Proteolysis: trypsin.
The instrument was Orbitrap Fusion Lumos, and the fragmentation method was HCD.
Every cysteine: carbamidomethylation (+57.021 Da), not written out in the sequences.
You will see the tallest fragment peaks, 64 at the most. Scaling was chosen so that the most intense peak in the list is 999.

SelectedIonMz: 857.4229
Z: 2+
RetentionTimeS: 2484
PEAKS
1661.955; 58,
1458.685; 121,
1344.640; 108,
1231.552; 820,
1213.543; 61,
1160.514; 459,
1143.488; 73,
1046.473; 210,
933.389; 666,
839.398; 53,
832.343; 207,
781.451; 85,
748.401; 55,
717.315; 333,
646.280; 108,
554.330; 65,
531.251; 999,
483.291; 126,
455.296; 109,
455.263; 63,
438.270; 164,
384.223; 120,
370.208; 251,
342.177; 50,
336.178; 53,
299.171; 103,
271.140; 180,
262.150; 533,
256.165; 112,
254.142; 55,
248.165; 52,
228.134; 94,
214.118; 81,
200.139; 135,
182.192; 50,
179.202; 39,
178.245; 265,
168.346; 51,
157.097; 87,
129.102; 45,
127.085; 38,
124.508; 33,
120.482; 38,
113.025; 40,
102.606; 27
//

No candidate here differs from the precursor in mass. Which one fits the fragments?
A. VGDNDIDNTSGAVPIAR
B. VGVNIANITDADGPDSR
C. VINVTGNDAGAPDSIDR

VGVNIANITDADGPDSR, labeled B. Ion types: b and y; matched: 1 for A, 17 for B and 0 for C.

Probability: 99%
Fragment annotation: y5 (531.251); y12 (1231.552); y9 (933.389); y2 (262.150); y11 (1160.514); y7 (717.315); b4 (370.208); y10 (1046.473); y8 (832.343); internal GVN (271.140); internal NI-CO (200.139); b5 (483.291); y14 (1458.685); internal GVNI (384.223); b3 (256.165); a5 (455.296); y6 (646.280); y13 (1344.640); internal NIA (299.171); internal NI (228.134); b2 (157.097); b8 (781.451); internal VN (214.118); y11-NH3 (1143.488); b6 (554.330); y12-H2O (1213.543); a2 (129.102)